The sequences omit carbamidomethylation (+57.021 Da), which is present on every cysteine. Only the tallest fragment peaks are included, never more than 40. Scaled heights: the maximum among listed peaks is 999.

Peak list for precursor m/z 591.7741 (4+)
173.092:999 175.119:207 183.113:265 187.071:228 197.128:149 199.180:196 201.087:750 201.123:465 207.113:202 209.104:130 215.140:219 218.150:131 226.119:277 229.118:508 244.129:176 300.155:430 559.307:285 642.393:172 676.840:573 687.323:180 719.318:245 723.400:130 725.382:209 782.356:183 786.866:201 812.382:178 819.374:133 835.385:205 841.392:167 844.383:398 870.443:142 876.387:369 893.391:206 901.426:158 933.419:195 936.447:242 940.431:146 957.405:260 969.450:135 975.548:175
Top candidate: AELDALDAQHGKTDDIEM(ox)M(ox)TK (confidence 0.60)
Observed mass: 2363.067 Da
Fragment matches: a2 at 173.092, b2 at 201.087, int LDA at 300.155, y12-CH4SO 2+ at 687.323, y12 2+ at 719.318, b15-NH3 2+ at 782.356, y7-CH4SO at 835.385, y15-CH4SO 2+ at 844.383, y15 2+ at 876.387

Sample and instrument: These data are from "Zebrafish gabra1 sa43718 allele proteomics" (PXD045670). Source species: Danio rerio. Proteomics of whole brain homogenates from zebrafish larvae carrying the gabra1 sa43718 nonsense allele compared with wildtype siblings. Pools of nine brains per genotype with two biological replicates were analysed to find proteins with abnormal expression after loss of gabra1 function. Digestion of the proteins employed trypsin. MS instrument: Q Exactive.